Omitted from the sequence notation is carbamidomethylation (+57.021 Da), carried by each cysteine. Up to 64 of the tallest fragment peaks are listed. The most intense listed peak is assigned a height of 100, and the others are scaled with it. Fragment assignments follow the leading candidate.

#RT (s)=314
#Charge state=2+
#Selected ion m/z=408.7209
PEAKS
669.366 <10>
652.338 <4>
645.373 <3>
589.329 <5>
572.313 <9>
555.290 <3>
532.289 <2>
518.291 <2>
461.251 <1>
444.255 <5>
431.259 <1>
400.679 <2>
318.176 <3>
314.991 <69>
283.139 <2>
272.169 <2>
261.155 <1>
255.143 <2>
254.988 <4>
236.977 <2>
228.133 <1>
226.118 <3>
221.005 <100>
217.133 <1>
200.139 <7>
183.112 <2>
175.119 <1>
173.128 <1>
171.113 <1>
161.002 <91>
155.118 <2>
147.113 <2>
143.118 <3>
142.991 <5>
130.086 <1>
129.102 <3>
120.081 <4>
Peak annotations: 175.119 is y1 +R; 272.169 is y2 +P; 444.255 is y4 +AT; 572.313 is y5 +Q; 669.366 is y6 +P; 255.143 is y2-17; 555.290 is y5-17; 652.338 is y6-17; 217.133 is a2; 120.081 is imm. F
Possible peptides:
- FPQATPR	90%
PTMs: none
Elemental formula: C37H57N11O10
Monoisotopic mass: 815.4290 Da
Bonds covered: 5 of 6
Neutral mass: 815.427 Da
Residues whose order the peaks leave open: A4-T5

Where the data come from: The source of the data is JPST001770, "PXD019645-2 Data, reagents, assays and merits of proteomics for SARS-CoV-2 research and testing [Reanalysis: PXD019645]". Digestion was done with trypsin. Acquisition instrument: Orbitrap Fusion Lumos.